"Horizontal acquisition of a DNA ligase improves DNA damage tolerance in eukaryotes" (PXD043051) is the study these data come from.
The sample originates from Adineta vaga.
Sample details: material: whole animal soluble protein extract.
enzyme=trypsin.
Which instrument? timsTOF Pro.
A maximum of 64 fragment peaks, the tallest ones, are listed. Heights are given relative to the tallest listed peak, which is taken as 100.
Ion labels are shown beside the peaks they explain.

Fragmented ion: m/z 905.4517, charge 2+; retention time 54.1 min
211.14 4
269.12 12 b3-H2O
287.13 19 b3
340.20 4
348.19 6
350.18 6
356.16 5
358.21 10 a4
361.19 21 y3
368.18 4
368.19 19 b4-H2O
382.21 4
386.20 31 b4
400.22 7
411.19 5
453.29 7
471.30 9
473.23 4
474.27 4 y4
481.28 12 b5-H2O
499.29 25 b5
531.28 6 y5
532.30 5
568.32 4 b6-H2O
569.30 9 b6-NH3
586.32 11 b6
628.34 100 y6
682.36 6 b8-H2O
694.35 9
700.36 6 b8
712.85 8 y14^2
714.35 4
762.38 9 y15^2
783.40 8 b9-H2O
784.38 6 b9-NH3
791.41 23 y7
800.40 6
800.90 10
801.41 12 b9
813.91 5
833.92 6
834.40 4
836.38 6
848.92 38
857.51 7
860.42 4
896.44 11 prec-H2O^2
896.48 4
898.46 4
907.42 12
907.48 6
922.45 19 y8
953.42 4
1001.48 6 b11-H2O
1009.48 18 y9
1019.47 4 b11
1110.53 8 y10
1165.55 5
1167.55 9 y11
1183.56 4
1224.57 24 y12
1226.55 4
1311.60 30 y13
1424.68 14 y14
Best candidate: ANTVLSGGTSMYPGIADR
Confidence in the match: 99%
Next best: none
Modifications: none; Matched intensity: 70%; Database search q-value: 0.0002